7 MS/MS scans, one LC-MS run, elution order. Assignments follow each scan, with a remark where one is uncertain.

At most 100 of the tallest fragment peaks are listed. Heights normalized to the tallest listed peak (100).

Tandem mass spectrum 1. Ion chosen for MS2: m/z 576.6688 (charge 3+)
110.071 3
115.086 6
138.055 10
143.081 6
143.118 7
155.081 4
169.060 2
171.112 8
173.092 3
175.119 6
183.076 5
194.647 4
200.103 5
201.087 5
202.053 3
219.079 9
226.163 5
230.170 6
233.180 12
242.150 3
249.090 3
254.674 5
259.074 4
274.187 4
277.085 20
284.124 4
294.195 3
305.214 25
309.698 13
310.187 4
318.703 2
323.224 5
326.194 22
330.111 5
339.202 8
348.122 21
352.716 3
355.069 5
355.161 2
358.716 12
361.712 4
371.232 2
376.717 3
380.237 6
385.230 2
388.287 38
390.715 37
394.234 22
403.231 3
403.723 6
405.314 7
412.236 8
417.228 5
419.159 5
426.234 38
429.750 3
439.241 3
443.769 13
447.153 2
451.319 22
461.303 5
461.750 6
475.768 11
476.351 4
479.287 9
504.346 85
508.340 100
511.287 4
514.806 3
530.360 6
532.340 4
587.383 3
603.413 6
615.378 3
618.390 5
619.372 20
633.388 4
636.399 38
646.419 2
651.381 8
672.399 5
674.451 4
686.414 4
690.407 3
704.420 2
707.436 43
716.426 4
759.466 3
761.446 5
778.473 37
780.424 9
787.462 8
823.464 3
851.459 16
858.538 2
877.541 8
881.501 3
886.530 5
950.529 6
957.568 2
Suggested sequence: K(+304.21)AM(+15.99)EAVAAQGK(+304.21)
Est. probability: 85%
Competing matches: (+304.21)-KAM(+15.99)EAVAAQGK(+304.21) (confidence 10%)
Molecular formula: C62[13C]14H132N16[15N]4O22S; Matched intensity: 71%; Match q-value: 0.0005
Peak assignments (top candidate):
115.086: internal-AA-CO
143.081: internal-AA
143.118: internal-AV-CO
171.112: internal-AV
173.092: internal-EA-CO
183.076: internal-EA-H2O
200.103: internal-AQ
201.087: internal-EA
219.079: internal-AM(+15.99)
226.163: y1 2+
242.150: internal-AVA
249.090: internal-M(+15.99)E-CO
254.674: y2 2+
259.074: internal-M(+15.99)E-H2O
277.085: internal-M(+15.99)E
305.214: cleaved tag
310.187: y3-NH3 2+
318.703: y3 2+
326.194: b3 2+
330.111: internal-AM(+15.99)E-H2O
348.122: internal-AM(+15.99)E
390.715: b4 2+
405.314: a1
417.228: b5-H2O 2+
419.159: internal-AM(+15.99)EA
426.234: b5 2+
451.319: y1
475.768: b6 2+
476.351: a2
504.346: b2
508.340: y2
511.287: b7 2+
587.383: b3-CH4SO
618.390: y3-H2O
619.372: y3-NH3
636.399: y3
651.381: b3
690.407: y4-NH3
707.436: y4
716.426: b4-CH4SO
761.446: y5-NH3
778.473: y5
780.424: b4
787.462: b5-CH4SO
823.464: a5
851.459: b5
877.541: y6
886.530: b6-CH4SO
950.529: b6
957.568: b7-CH4SO

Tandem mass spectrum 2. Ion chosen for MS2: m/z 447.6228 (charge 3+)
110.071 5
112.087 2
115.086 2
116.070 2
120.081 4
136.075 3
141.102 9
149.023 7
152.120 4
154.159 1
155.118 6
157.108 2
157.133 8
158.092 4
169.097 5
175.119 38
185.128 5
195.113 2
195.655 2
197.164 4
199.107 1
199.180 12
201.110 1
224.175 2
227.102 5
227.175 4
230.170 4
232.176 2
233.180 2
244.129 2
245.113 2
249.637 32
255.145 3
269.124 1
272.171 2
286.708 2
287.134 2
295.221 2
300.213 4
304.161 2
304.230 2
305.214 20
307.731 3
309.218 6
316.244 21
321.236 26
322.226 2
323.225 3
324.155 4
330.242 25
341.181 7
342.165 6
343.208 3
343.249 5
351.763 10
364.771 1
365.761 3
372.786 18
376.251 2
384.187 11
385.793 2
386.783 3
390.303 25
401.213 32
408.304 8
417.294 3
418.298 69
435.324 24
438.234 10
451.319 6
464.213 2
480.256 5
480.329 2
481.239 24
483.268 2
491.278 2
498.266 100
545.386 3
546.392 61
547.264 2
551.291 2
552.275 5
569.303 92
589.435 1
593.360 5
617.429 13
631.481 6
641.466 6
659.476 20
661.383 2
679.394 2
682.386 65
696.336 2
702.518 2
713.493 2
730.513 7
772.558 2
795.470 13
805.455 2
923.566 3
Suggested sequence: IK(+304.21)IIAPPER
Est. probability: 99%
Molecular formula: C56[13C]7H110N14[15N]2O15; Matched intensity: 65%; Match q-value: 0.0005
Peak assignments:
112.087: immonium R-NH3
141.102: internal-AP-CO
157.108: y1-H2O
157.133: internal-IA-CO
158.092: y1-NH3
169.097: internal-AP
175.119: y1
185.128: internal-IA
195.113: internal-PP
199.107: internal-PE-CO
199.180: internal-II-CO
201.110: y3 2+
227.102: internal-PE
227.175: internal-II
249.637: y4 2+
287.134: y2-NH3
304.161: y2
305.214: cleaved tag
321.236: b3-H2O 2+
324.155: internal-PPE
330.242: b3 2+
384.187: y3-NH3
386.783: b4 2+
401.213: y3
480.256: y4-H2O
481.239: y4-NH3
498.266: y4
546.392: b2
551.291: y5-H2O
552.275: y5-NH3
569.303: y5
631.481: a3
641.466: b3-H2O
659.476: b3
682.386: y6
730.513: internal-K(+304.21)IIA
772.558: b4
795.470: y7

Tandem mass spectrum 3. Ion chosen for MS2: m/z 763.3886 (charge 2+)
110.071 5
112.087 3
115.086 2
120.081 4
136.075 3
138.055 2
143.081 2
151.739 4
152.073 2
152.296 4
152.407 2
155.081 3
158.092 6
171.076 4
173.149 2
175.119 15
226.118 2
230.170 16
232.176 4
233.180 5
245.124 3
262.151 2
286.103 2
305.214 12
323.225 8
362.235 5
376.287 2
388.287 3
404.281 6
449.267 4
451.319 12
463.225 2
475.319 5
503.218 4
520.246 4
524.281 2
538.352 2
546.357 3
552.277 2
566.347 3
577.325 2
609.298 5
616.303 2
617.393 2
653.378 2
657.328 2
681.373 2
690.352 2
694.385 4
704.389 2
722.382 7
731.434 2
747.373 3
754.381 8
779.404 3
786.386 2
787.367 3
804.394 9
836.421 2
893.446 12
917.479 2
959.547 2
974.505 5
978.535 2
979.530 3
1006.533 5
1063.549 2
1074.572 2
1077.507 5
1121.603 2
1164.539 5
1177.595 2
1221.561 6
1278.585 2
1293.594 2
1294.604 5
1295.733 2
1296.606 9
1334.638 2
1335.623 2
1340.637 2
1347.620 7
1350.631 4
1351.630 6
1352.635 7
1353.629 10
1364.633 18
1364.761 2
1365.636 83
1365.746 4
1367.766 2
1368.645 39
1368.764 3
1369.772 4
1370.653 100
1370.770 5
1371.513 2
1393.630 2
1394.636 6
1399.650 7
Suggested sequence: (+304.21)-GSCGIGGGIGGGSSR
Est. probability: 99%
Molecular formula: C54[13C]7H105N19[15N]2O22S; Matched intensity: 24%
Peak assignments:
112.087: immonium R-NH3
158.092: y1-NH3
175.119: y1
245.124: y2-NH3
262.151: y2
305.214: cleaved tag
362.235: b1
449.267: b2
463.225: y5
503.218: y6-NH3
520.246: y6
524.281: a3
552.277: b3
609.298: b4
616.303: y7-NH3
690.352: y8
694.385: a5
722.382: b5
747.373: y9
754.381: precursor-H2O 2+
779.404: b6
786.386: y10-H2O
787.367: y10-NH3
804.394: y10
836.421: b7
893.446: b8
917.479: y11
974.505: y12
978.535: a9
1006.533: b9
1063.549: b10
1077.507: y13
1164.539: y14
1177.595: b12

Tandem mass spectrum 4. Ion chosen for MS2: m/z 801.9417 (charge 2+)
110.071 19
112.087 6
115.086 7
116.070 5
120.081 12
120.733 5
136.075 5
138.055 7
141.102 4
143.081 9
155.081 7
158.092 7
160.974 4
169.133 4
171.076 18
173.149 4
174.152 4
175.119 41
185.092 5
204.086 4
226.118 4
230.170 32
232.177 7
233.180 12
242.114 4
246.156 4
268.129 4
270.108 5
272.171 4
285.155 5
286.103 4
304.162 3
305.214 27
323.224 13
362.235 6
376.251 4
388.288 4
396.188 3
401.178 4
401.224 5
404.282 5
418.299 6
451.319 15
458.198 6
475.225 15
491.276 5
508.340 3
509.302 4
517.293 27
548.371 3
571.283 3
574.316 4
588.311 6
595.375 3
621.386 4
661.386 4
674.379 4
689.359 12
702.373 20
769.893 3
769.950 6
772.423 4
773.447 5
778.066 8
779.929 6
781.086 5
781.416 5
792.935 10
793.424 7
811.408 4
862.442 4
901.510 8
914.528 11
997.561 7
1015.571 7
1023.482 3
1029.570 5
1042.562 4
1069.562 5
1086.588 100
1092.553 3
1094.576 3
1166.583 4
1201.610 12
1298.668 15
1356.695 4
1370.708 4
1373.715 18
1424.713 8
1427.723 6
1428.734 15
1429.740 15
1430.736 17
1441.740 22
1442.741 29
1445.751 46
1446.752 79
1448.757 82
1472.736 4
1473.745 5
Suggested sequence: (+304.21)-PDGQVITIGNER
Est. probability: 99%
Molecular formula: C62[13C]7H116N18[15N]2O23; Matched intensity: 33%; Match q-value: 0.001
Peak assignments:
112.087: immonium R-NH3
158.092: y1-NH3
175.119: y1
285.155: internal-GQV
304.162: y2
305.214: cleaved tag
401.178: y3-NH3
458.198: y4-NH3
475.225: y4
517.293: b2
571.283: y5-NH3
574.316: b3
588.311: y5
674.379: a4
689.359: y6
702.373: b4
792.935: precursor-H2O 2+
793.424: precursor-NH3 2+
901.510: y8
914.528: b6
997.561: b7-H2O
1015.571: b7
1029.570: y9
1069.562: y10-NH3
1086.588: y10
1201.610: y11

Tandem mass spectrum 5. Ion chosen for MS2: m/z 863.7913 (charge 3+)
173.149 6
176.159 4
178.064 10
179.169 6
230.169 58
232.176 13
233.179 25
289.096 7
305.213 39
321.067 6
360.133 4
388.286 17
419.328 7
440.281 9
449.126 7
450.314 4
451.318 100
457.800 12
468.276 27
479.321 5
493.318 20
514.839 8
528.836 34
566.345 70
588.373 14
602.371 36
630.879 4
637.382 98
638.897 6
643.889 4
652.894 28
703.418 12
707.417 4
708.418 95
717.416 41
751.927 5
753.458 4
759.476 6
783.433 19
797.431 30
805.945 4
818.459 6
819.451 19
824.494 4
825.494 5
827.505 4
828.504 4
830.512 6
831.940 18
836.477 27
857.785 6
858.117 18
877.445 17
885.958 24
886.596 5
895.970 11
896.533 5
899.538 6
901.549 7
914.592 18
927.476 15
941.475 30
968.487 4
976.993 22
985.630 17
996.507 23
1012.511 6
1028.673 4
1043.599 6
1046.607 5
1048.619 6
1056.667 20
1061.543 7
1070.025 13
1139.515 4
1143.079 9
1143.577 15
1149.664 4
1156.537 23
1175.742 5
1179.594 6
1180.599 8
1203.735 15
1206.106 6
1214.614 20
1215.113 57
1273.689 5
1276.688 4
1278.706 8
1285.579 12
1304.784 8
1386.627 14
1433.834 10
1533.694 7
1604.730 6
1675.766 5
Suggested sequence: unassigned

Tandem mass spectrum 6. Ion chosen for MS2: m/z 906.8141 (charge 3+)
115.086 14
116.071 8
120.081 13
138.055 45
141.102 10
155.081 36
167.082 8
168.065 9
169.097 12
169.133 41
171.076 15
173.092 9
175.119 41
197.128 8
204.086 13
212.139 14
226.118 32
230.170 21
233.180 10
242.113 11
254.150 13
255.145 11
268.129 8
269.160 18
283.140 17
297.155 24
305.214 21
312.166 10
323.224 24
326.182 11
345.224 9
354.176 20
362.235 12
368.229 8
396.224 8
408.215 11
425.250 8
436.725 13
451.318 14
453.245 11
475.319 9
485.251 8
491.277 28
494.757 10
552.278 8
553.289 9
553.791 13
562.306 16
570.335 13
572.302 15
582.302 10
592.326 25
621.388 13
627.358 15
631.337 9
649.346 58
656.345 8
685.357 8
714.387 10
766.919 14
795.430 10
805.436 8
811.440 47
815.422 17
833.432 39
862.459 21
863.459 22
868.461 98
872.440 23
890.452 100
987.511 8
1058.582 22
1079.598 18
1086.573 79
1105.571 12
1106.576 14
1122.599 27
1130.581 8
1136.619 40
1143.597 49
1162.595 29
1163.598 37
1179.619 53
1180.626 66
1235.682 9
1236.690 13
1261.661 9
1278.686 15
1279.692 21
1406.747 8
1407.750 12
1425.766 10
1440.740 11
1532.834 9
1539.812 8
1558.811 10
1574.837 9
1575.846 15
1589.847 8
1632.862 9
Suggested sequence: (+304.21)-GETGPSGPVGPAGAVGPRGPSGPQGIR with an M+2 precursor
Est. probability: 85%
Molecular formula: C110[13C]7H191N35[15N]2O37; Matched intensity: 45%; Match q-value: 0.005; Protein match: Collagen alpha-2(I) chain (COL1A2, P08123); Taxon: Homo sapiens
Peak assignments:
175.119: y1
226.118: internal-GPA
242.113: internal-GPS
254.150: internal-GPV
283.140: internal-GPQ
297.155: internal-PAGA
305.214: cleaved tag
345.224: y3
362.235: b1
396.224: internal-PQGI
453.245: internal-PAGAVG
491.277: b2
570.335: y5
592.326: b3
627.358: y6
631.337: b4-H2O
649.346: b4
714.387: y7
805.436: a6
811.440: y8
815.422: b6-H2O
833.432: b6
862.459: a7
863.459: a7 isotope
868.461: y9
872.440: b7-H2O
890.452: b7
987.511: b8
1058.582: a9
1086.573: b9
1143.597: b10

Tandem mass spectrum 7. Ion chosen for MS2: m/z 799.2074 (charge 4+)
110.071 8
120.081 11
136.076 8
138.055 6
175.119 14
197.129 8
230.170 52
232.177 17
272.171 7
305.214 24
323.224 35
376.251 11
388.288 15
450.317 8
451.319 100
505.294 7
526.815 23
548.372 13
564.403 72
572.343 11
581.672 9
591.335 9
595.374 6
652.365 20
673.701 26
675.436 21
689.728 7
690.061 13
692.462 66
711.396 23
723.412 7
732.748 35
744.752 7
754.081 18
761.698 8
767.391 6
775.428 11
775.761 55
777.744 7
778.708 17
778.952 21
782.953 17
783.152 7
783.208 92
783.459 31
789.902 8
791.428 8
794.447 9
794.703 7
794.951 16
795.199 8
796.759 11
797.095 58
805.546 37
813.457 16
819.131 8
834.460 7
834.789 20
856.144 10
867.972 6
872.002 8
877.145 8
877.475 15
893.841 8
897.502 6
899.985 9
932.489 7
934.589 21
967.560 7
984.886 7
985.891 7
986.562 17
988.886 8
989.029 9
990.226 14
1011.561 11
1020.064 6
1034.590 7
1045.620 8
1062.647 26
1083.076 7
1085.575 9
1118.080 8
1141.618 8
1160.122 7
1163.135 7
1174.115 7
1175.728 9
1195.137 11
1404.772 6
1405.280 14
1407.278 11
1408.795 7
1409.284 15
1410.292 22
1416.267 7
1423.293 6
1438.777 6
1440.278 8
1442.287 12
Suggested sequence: (+304.21)-AQ(+0.98)K(+304.21)DEEK(+304.21)M(+15.99)EIQEIQLK(+304.21)
Est. probability: 99%
Molecular formula: C115[13C]28H241N25[15N]8O44S; Matched intensity: 48%; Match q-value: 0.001; Protein match: Tropomyosin alpha-1 chain (TPM1, P09493); Taxon: Homo sapiens
Peak assignments:
305.214: cleaved tag
376.251: b1
451.319: y1
505.294: b2
526.815: b4 2+
564.403: y2
581.672: b7 3+
591.335: b5 2+
673.701: b9 3+
675.436: y3-NH3
692.462: y3
711.396: b10 3+
754.081: b11 3+
783.208: precursor-CH4SO 4+
783.459: precursor-CH4SO 4+ isotope
794.703: precursor-H2O 4+
794.951: precursor-NH3 4+
795.199: precursor-NH3 4+ isotope
797.095: b12 3+
805.546: y4
834.789: b13 3+
872.002: b7 2+
877.475: b14 3+
934.589: y5
1045.620: y6-NH3
1062.647: y6
1175.728: y7
1195.137: b12 2+

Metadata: The origin of the sample is Homo sapiens. Enzyme: trypsin. The instrument in this experiment was Orbitrap Exploris 480; ions were fragmented by HCD.